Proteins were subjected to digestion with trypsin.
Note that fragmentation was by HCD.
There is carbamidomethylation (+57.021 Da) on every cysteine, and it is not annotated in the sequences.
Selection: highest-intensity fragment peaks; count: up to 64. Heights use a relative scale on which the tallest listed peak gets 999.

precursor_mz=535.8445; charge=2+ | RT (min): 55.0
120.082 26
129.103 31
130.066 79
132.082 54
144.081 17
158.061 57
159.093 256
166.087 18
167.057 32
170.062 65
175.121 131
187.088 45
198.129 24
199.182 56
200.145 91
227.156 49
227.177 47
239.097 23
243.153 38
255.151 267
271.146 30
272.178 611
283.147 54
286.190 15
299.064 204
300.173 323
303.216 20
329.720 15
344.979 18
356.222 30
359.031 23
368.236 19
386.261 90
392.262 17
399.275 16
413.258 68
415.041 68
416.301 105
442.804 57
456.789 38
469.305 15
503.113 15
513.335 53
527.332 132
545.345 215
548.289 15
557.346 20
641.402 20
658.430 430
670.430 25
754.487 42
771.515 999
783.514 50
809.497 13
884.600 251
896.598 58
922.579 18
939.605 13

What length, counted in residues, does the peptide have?
8 residues in total.

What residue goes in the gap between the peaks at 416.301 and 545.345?
That is a gap of 129.044, so it matches glutamate (E) (residue mass 129.043).

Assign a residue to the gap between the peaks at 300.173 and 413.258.
The gap equals 113.085 and corresponds to leucine or isoleucine (L/I), which has a residue mass of 113.084.

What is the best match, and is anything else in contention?
WLLLELKR
Confidence in the match: confident
Other candidates: none found

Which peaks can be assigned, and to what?
159.093 -> imm. W; 175.121 -> y1; 199.182 -> int LL-CO; 227.177 -> int LL; 272.178 -> a2; 286.190 -> y2-NH3; 300.173 -> b2; 303.216 -> y2; 329.720 -> y5^2+; 356.222 -> int LLE; 386.261 -> y6^2+; 399.275 -> y3-NH3; 413.258 -> b3; 416.301 -> y3; 442.804 -> y7^2+; 469.305 -> int LLLE; 527.332 -> precursor-NH3^2+; 545.345 -> y4; 641.402 -> y5-NH3; 658.430 -> y5; 754.487 -> y6-NH3; 771.515 -> y6; 884.600 -> y7

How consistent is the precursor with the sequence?
Calculated m/z: 535.8397; error: +9.0 ppm.